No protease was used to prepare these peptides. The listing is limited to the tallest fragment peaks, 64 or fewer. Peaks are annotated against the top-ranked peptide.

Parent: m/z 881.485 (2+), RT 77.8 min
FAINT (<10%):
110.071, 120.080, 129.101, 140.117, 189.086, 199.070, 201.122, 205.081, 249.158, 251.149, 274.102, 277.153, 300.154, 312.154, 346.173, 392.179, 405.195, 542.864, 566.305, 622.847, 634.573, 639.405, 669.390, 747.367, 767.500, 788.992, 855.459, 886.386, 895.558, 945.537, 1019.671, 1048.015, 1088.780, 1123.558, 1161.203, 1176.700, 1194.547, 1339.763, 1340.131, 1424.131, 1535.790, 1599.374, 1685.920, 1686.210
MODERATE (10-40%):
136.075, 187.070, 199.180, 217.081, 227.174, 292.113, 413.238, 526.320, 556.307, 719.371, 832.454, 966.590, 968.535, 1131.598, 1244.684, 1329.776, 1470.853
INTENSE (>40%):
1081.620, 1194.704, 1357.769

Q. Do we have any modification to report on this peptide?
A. Negative.

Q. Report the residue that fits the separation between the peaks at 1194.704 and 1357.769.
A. The two peaks differ by 163.065; this matches tyrosine (Y), residue mass 163.063.

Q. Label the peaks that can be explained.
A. 205.081 y2 +EG | 292.113 y3 +S | 405.195 y4 +I | 1123.558 y10 | 1535.790 y14 | 227.174 b2 +II | 413.238 b4 +GE | 526.320 b5 +L | 639.405 b6 +L | 767.500 b7 +K | 895.558 b8 +Q | 966.590 b9 +A | 1081.620 b10 +D | 1194.704 b11 +L | 1357.769 b12 +Y | 1470.853 b13 +I | 187.070 y2-18 | 274.102 y3-18 | 1176.700 b11-18 | 1339.763 b12-18 | 199.180 a2 | 1329.776 a12 | 189.086 internal SE-28 | 199.070 internal SE-18 | 201.122 internal IS | 217.081 internal SE | 249.158 internal LY-28 | 277.153 internal LY | 300.154 internal IGE | 392.179 internal DLY | 136.075 imm Y

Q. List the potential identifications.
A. IIGELLKQADLYISEG 0.99

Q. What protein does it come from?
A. T-complex protein 1 subunit zeta-2 (CCT6B, Q3T084), residues 98 to 113 (shared; other genes: 1).

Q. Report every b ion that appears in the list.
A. b2, b4, b5, b6, b7, b8, b9, b10, b11, b12 and b13.